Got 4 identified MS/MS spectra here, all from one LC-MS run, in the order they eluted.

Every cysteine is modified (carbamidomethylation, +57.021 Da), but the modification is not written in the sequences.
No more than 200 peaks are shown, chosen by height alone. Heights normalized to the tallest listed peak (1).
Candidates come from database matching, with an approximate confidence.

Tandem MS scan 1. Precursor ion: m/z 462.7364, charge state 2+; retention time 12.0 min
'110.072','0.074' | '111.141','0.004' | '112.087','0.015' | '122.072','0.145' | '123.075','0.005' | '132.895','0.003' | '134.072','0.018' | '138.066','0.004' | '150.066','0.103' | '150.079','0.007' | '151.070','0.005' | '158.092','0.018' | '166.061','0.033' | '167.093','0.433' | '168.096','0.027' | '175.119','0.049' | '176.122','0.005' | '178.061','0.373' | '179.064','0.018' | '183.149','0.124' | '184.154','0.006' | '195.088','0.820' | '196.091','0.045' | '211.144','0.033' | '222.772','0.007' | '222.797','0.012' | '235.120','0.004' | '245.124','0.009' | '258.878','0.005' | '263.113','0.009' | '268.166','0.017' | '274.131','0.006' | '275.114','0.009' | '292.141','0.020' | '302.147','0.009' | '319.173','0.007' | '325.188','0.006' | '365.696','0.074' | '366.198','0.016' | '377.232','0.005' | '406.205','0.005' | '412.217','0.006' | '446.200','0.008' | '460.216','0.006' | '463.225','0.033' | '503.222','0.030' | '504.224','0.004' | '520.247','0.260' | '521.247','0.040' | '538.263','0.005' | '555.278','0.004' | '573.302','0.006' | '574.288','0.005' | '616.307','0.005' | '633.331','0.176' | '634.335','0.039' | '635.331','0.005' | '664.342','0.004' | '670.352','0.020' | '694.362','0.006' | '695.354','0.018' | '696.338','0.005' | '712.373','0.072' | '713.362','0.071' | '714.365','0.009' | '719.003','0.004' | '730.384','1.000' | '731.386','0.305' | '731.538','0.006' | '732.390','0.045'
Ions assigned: 175.119 y(1), 319.173 y(3), 406.205 y(4), 520.247 y(6), 633.331 y(7), 730.384 y(8), 365.696 y(8)++, 195.088 b(2), 292.141 b(3), 158.092 y(1)-NH3, 245.124 y(2)-NH3, 302.147 y(3)-NH3, 446.200 y(5)-NH3, 503.222 y(6)-NH3, 616.307 y(7)-NH3, 712.373 y(8)-H2O, 713.362 y(8)-NH3, 274.131 b(3)-H2O, 167.093 a(2), 183.149 int. PL-CO, 211.144 int. PL, 235.120 int. HP, 268.166 int. PLG, 325.188 int. PLGG, 412.217 int. PLGGS, 110.072 imm(H), 112.087 imm(R-NH3), 168.096 a(2) 13C, 176.122 y(1) 13C, 184.154 int. PL-CO 13C, 196.091 b(2) 13C, 366.198 y(8)++ 13C, 504.224 y(6)-NH3 13C, 521.247 y(6) 13C, 634.335 y(7) 13C, 714.365 y(8)-NH3 13C, 731.386 y(8) 13C, 732.390 y(8) 13C2
Candidate sequences: {"GHPLGGSGSR": "90%"}

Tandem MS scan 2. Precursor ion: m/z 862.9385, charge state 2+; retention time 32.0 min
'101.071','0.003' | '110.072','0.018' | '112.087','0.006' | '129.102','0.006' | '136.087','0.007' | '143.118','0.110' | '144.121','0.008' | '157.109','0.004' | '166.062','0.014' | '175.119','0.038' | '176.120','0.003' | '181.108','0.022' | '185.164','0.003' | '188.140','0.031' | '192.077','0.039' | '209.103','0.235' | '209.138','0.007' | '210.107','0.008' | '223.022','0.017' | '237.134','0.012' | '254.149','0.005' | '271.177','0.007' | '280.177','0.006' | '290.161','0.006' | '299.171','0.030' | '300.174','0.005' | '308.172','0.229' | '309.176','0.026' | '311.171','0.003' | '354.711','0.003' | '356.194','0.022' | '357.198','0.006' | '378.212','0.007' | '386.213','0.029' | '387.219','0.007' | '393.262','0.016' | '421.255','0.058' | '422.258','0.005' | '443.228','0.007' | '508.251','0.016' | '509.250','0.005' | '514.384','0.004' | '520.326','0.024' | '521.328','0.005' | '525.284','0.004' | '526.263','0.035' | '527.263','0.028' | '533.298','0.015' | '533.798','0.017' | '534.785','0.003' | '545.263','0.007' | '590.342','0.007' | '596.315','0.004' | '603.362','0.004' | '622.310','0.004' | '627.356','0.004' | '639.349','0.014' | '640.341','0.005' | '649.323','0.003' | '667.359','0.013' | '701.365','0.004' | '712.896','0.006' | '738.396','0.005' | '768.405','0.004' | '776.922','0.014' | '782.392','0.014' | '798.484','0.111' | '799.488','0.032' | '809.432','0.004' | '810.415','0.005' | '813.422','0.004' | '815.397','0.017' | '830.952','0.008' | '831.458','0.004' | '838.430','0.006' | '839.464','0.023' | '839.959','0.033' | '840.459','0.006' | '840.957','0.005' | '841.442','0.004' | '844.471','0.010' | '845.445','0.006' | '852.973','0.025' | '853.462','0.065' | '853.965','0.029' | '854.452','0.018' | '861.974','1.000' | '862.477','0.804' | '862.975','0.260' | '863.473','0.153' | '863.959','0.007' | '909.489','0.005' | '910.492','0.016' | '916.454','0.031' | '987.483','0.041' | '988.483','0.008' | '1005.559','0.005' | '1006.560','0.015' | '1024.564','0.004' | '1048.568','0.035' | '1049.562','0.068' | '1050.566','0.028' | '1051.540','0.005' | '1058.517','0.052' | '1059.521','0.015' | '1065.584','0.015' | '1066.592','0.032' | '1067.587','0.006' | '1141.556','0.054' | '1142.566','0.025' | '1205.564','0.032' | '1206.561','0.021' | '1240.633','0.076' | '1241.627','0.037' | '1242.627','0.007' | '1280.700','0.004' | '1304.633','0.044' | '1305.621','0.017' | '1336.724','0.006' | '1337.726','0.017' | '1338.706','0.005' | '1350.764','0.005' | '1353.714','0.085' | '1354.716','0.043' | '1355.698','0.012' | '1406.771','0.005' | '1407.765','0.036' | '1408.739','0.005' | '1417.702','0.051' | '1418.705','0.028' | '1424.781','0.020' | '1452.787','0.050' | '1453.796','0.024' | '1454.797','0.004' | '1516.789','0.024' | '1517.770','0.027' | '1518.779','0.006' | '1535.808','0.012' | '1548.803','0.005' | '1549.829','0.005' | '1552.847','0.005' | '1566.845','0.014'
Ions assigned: 545.263 y(5), 701.365 y(6), 815.397 y(7), 916.454 y(8), 987.483 y(9), 1058.517 y(10), 1205.564 y(11), 1304.633 y(12), 1417.702 y(13), 1516.789 y(14), 209.103 b(2), 308.172 b(3), 421.255 b(4), 520.326 b(5), 667.359 b(6), 738.396 b(7), 809.432 b(8), 910.492 b(9), 639.349 b(12)++, 1141.556 y(11)-CH4SO, 1240.633 y(12)-CH4SO, 1353.714 y(13)-CH4SO, 1452.787 y(14)-CH4SO, 290.161 b(3)-H2O, 603.362 b(6)-CH4SO, 181.108 a(2), 280.177 a(3), 393.262 a(4), 110.072 imm(H), 112.087 imm(R-NH3), 210.107 b(2) 13C, 309.176 b(3) 13C, 422.258 b(4) 13C, 521.328 b(5) 13C, 988.483 y(9) 13C, 1059.521 y(10) 13C, 1142.566 y(11)-CH4SO 13C, 1206.561 y(11) 13C, 1241.627 y(12)-CH4SO 13C, 1242.627 y(12)-CH4SO 13C2, 1354.716 y(13)-CH4SO 13C, 1418.705 y(13) 13C, 1453.796 y(14)-CH4SO 13C, 1454.797 y(14)-CH4SO 13C2
Candidate sequences: {"AHVIVM(ox)AATNRPNSID": "99%"}

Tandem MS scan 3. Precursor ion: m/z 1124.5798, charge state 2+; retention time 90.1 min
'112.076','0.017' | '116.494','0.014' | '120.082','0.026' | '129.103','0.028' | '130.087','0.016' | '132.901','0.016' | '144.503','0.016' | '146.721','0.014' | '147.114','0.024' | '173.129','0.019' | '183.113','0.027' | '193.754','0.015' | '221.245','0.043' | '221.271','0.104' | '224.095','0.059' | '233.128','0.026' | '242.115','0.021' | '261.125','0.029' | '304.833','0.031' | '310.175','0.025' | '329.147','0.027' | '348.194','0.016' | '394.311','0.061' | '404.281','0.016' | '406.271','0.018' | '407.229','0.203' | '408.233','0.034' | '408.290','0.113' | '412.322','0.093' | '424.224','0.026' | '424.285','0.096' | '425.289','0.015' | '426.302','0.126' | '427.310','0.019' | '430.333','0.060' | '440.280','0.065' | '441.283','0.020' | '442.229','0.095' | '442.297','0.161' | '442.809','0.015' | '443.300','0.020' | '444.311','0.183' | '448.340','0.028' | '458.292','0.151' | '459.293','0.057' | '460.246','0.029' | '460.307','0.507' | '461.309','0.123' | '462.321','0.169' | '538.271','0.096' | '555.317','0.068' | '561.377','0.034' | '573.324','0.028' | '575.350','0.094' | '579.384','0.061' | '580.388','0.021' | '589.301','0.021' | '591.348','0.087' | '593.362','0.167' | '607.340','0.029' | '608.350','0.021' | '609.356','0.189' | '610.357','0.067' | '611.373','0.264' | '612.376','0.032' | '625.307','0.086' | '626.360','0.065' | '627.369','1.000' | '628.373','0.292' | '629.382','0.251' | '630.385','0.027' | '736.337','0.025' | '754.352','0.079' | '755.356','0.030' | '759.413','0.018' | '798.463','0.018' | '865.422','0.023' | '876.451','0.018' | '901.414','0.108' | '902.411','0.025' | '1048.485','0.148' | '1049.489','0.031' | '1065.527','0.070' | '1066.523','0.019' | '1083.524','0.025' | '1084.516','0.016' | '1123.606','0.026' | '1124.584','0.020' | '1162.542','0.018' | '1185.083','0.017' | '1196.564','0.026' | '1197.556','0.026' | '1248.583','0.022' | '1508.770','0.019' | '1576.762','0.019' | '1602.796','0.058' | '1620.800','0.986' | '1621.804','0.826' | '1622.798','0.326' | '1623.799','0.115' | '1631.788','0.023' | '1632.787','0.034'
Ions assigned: 147.114 y(1), 310.175 y(2), 407.229 y(3), 538.271 y(4), 625.307 y(5), 754.352 y(6), 901.414 y(7), 1048.485 y(8), 1248.583 y(10), 1620.800 y(14), 129.103 y(1)-H2O, 130.087 y(1)-NH3, 736.337 y(6)-H2O, 1602.796 y(14)-H2O, 348.194 int. SIF, 120.082 imm(F), 408.233 y(3) 13C, 755.356 y(6) 13C, 902.411 y(7) 13C, 1049.489 y(8) 13C, 1621.804 y(14) 13C, 1622.798 y(14) 13C2, 1623.799 y(14) 13C3
Candidate sequences: {"(ac)-SDVKRISATSIFFESMPYK": "90%"}

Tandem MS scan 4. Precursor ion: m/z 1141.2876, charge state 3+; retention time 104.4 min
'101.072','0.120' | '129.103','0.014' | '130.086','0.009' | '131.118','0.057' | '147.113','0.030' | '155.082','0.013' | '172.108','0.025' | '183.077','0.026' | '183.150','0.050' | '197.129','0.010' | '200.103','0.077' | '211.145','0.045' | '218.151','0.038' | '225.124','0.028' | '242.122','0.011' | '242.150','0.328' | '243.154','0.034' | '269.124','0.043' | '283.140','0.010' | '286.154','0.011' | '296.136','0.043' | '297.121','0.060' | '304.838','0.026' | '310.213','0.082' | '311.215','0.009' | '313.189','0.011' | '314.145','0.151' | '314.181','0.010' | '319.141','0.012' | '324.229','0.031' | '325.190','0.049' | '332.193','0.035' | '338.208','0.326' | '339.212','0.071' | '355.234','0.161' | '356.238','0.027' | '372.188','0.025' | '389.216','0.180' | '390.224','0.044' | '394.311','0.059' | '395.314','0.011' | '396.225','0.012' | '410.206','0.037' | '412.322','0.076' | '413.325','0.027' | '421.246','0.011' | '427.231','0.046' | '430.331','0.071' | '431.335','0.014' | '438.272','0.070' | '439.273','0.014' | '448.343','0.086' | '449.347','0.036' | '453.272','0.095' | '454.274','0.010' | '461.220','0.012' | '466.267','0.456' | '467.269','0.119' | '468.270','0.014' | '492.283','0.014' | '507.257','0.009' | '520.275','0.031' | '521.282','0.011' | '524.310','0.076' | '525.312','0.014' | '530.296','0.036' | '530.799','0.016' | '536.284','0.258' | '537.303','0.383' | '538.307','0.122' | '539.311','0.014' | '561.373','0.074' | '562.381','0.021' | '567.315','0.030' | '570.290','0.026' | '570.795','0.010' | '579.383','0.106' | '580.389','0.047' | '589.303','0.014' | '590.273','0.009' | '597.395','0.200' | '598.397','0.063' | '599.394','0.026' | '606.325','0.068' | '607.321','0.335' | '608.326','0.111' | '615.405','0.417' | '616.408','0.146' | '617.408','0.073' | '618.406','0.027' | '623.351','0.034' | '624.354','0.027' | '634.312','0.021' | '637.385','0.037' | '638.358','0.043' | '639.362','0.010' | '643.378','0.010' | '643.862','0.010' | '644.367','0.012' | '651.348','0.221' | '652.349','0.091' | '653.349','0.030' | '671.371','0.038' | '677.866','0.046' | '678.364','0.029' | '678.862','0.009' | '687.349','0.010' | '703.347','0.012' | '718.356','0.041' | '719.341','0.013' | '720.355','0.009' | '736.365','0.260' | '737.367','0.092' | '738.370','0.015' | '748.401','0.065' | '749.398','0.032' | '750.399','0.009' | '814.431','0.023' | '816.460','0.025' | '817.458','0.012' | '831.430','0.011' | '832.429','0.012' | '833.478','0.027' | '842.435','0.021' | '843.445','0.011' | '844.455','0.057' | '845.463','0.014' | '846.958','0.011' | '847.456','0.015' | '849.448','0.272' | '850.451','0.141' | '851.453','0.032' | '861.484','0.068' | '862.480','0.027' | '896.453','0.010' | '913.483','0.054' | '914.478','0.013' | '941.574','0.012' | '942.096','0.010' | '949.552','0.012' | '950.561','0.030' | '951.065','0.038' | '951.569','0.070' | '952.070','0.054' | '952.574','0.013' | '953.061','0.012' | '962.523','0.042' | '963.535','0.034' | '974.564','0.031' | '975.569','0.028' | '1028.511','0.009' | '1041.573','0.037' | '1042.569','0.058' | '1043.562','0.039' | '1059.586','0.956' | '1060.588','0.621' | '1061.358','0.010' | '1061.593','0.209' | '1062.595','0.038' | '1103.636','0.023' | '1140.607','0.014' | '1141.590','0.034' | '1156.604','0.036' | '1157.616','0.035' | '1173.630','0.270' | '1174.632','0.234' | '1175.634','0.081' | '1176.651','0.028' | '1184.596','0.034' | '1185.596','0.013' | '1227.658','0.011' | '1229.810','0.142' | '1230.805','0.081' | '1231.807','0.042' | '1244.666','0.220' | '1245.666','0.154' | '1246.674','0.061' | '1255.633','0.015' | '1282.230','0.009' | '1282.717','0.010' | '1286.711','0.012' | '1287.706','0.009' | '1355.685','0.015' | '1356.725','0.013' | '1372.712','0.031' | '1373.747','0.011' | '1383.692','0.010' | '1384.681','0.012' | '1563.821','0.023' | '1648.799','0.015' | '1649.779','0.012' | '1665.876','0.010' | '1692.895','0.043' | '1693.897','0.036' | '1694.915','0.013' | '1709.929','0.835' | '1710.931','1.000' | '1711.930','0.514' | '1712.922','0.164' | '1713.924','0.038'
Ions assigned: 147.113 y(1), 218.151 y(2), 332.193 y(3), 389.216 y(4), 536.284 y(5), 607.321 y(6), 736.365 y(7), 849.448 y(8), 1059.586 y(10), 530.296 y(10)++, 1173.630 y(11), 1244.666 y(12), 129.103 y(1)-H2O, 130.086 y(1)-NH3, 314.181 y(3)-H2O, 372.188 y(4)-NH3, 718.356 y(7)-H2O, 719.341 y(7)-NH3, 832.429 y(8)-NH3, 1041.573 y(10)-H2O, 1156.604 y(11)-NH3, 677.866 y(13)-H2O++, 1709.929 y(16)-NH3, 283.140 int. ANP, 313.189 int. LQA, 314.145 int. QAN, 319.141 int. FGN, 324.229 int. PIL, 325.190 int. NPI, 355.234 int. QLL, 396.225 int. ANPI, 427.231 int. LQAN, 438.272 int. NPIL, 453.272 int. PILE, 524.310 int. PILEA, 101.072 imm(Q), 356.238 int. QLL 13C, 439.273 int. NPIL 13C, 454.274 int. PILE 13C, 525.312 int. PILEA 13C, 530.799 y(10)++ 13C, 608.326 y(6) 13C, 678.364 y(13)-H2O++ 13C, 678.862 y(13)-H2O++ 13C2, 737.367 y(7) 13C, 738.370 y(7) 13C2, 850.451 y(8) 13C, 851.453 y(8) 13C2, 1060.588 y(10) 13C, 1061.593 y(10) 13C2, 1062.595 y(10) 13C3, 1157.616 y(11)-NH3 13C, 1174.632 y(11) 13C, 1175.634 y(11) 13C2, 1245.666 y(12) 13C, 1246.674 y(12) 13C2, 1710.931 y(16)-NH3 13C, 1711.930 y(16)-NH3 13C2, 1712.922 y(16)-NH3 13C3
Candidate sequences: {"(carb)-HKGKKDTSITGELEKQLLQANPILEAFGNAK": "90%"}

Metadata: Sample origin: Homo sapiens. Sample conditions: material: liver tissue; method: LC-MS/MS, Q Exactive HF. The fragmentation method was HCD.